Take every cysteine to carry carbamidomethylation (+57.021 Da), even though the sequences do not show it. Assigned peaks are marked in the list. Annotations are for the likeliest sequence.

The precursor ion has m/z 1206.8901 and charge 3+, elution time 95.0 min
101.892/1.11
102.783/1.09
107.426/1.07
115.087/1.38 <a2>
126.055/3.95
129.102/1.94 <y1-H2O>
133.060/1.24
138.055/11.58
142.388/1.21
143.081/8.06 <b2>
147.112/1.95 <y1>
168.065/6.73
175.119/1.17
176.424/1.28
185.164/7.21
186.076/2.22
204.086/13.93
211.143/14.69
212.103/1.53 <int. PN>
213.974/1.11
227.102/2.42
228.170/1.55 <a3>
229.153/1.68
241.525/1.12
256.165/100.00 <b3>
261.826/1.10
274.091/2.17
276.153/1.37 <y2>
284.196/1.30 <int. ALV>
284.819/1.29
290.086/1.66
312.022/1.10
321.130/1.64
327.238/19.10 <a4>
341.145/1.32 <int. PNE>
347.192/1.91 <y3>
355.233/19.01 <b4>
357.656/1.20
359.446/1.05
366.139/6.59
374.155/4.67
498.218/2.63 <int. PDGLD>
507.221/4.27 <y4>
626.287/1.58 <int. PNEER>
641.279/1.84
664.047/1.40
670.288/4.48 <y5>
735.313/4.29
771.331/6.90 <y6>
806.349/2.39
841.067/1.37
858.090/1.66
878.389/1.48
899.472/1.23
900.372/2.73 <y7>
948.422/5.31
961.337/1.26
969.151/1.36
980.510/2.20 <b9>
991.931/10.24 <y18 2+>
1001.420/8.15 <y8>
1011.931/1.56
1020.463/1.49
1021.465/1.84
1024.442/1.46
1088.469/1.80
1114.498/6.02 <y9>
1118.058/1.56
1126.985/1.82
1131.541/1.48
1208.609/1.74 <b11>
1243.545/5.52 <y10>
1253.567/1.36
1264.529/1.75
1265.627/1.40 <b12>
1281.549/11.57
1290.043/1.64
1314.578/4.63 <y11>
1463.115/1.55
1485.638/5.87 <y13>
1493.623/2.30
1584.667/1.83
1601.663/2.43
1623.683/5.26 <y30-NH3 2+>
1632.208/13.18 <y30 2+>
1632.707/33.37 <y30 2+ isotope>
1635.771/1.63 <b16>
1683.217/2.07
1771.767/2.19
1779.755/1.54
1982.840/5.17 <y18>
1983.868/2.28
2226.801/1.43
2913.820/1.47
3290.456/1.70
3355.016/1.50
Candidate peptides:
1. AALVPNEERPMGTGPDPDGLDGNAELTETYCAEK at M+1 (good)
PTMs: only the fixed ones; Molecular formula: C151H237N41O58S2; Matched intensity: 63%; Protein match: Fibroblast growth factor-binding protein 3 (FGFBP3, Q8TAT2); Protein positions: 211-244; Observed mass: 3617.648 Da (M+1 peak)

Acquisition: Material from Homo sapiens was analysed. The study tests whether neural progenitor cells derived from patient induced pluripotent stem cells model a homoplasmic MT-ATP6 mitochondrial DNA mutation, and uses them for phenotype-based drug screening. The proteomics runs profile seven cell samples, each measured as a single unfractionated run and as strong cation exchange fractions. Recorded for this sample: method: strong cation exchange fractionation; extract: strong cation exchange peptide fraction; fraction: SCX fraction 2. Enzyme used for proteolysis: trypsin. The peptide ions were fragmented by HCD.